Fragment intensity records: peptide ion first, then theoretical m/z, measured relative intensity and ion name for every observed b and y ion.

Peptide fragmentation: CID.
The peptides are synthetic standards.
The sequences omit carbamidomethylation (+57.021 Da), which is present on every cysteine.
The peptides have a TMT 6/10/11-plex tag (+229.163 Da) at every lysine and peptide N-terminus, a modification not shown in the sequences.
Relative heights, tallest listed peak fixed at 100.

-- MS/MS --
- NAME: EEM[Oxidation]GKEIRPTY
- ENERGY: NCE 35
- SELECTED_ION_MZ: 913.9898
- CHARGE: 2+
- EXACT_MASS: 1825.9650
359.213 <9> b1 / 380.182 <4> y3 / 488.255 <23> b2 / 536.283 <16> y4 / 589.810 <1> b6^2+ /
596.848 <3> y8^2+ / 635.291 <6> b3 / 646.352 <3> b7^2+ / 649.367 <100> y5 / 670.366 <19> y9^2+ /
692.312 <85> b4 / 724.403 <42> b8^2+ / 734.887 <27> y10^2+ / 772.929 <2> b9^2+ / 778.409 <12> y6 /
823.453 <15> b10^2+ / 1049.570 <4> b5 / 1135.667 <4> y7 / 1178.613 <54> b6 / 1192.689 <12> y8 /
1291.697 <10> b7 / 1339.724 <8> y9 / 1447.798 <2> b8 / 1468.767 <7> y10

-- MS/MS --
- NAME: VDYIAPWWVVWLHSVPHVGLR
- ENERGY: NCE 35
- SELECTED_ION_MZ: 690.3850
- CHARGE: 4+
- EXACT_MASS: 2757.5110
339.706 <5> y6^2+ / 345.224 <1> y3 / 432.756 <1> y8^2+ / 444.266 <7> b2 / 467.270 <2> y12^3+ /
500.293 <1> y13^3+ / 501.286 <7> y9^2+ / 557.828 <5> y10^2+ / 562.319 <7> y14^3+ / 581.352 <1> y5 /
607.329 <10> b3 / 624.346 <2> y15^3+ / 650.867 <20> y11^2+ / 656.697 <100> y16^3+ / 678.405 <12> y6 /
700.401 <13> y12^2+ / 720.413 <16> b4 / 749.936 <12> y13^2+ / 772.416 <2> b17^3+ / 777.473 <1> y7 /
791.450 <43> b5 / 805.439 <1> b18^3+ / 842.975 <13> y14^2+ / 864.505 <3> y8 / 936.015 <8> y15^2+ /
984.541 <36> y16^2+ / 991.530 <3> b14^2+ / 1001.564 <1> y9 / 1020.060 <5> y17^2+ / 1041.064 <3> b15^2+ /
1074.582 <7> b7

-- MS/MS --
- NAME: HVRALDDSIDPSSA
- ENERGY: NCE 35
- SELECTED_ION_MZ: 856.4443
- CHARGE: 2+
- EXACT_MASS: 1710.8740
361.172 <4> y4 / 476.199 <1> y5 / 518.790 <11> b7^2+ / 562.307 <2> b8^2+ / 618.849 <3> b9^2+ /
676.315 <100> y7 / 724.888 <2> b11^2+ / 768.404 <3> b12^2+ / 791.342 <2> y8 / 806.520 <1> b5 /
811.920 <2> b13^2+ / 921.547 <5> b6 / 1036.574 <6> b7 / 1236.690 <2> b9 / 1351.717 <7> b10